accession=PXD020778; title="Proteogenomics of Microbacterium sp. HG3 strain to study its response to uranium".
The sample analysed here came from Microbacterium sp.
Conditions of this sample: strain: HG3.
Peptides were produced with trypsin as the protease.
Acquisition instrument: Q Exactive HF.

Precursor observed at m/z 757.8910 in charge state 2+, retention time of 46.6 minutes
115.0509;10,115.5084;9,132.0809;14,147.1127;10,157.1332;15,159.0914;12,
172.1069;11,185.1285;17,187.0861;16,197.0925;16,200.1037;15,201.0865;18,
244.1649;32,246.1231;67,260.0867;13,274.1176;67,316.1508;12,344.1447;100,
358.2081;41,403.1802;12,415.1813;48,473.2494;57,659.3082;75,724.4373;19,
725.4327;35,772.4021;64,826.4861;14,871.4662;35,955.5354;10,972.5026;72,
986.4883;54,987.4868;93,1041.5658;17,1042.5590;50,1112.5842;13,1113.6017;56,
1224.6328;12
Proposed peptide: IASGDVTVLGEPGGSR
Probability: 90%
PTMs: none
Chemical formula: C63H107N19O24
Theoretical neutral mass: 1513.7736 Da
Error: -4.1 ppm
Bond coverage: 6 of 15
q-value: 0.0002
Residues whose order the peaks leave open: I1-A2, S3-V6, G10-E11, P12-R16
Fragment assignments: 157.1332 is a2; 185.1285 is b2; 244.1649 is a3; 260.0867 is internal-SGD; 316.1508 is internal-DVT; 473.2494 is y5; 659.3082 is y7; 772.4021 is y8; 871.4662 is y9; 972.5026 is y10; 1042.5590 is b11